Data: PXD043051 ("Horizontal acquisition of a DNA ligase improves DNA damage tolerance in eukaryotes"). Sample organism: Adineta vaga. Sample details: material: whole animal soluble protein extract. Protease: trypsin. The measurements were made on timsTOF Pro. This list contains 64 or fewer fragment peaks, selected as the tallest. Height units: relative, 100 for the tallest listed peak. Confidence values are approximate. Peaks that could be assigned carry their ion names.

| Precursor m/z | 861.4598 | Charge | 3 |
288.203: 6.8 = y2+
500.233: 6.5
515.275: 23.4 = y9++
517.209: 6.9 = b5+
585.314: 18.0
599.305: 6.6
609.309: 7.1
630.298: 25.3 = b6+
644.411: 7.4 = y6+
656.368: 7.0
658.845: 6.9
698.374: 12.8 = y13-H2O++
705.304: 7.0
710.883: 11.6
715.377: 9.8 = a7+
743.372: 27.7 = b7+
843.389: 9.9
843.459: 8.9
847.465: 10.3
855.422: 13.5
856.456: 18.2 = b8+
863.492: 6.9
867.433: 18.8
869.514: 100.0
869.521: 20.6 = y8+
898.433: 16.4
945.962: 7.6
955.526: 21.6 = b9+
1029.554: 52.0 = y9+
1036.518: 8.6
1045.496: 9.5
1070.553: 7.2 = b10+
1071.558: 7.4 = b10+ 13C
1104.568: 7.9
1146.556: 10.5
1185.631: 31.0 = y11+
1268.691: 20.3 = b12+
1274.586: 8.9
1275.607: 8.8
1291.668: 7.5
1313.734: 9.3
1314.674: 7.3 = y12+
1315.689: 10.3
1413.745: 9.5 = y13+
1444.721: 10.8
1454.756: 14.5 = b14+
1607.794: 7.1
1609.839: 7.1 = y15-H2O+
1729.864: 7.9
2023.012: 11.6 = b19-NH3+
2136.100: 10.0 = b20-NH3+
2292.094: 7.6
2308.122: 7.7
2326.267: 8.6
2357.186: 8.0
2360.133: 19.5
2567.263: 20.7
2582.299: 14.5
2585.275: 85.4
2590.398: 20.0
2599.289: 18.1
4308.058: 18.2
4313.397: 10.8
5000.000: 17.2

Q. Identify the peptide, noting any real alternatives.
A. LC(cam)DGAIILVDVVEGVC(cam)PQTLAALR
Reliability: very strong, 99%
Close rivals: none